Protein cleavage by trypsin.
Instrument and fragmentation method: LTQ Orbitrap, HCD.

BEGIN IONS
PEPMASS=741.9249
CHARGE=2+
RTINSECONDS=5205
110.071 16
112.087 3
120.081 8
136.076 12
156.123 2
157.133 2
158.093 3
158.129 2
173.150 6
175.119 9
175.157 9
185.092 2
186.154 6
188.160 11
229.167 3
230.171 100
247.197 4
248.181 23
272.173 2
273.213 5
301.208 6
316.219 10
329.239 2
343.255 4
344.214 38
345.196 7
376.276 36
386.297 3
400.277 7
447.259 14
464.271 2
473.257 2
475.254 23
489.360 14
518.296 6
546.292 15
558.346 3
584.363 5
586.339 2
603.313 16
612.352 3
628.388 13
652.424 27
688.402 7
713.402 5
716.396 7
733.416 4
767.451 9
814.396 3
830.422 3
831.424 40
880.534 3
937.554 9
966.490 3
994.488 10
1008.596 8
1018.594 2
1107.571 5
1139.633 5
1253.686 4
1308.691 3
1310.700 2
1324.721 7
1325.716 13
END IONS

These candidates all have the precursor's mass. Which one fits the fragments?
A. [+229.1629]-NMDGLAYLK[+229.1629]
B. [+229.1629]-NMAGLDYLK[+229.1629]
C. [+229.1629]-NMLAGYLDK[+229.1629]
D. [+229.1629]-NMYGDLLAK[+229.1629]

B, sequence [+229.1629]-NMAGLDYLK[+229.1629]. How many b and y ions does each candidate match? 10 for A, 16 for B, 8 for C and 6 for D.

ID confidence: firm, 99%
Marked peaks:
- y1, 376.276
- y2, 489.360
- y3, 652.424
- y4, 767.451
- y5, 880.534
- y6, 937.554
- y7, 1008.596
- y8, 1139.633
- b1, 344.214
- b2, 475.254
- b3, 546.292
- b4, 603.313
- b5, 716.396
- b6, 831.424
- b7, 994.488
- b8, 1107.571
- b6-NH3, 814.396
- a1, 316.219
- a2, 447.259
- a3, 518.296
- a5, 688.402
- a7, 966.490
- precursor-NH3^2, 733.416
- imm. Y, 136.076
- intact tag, 230.171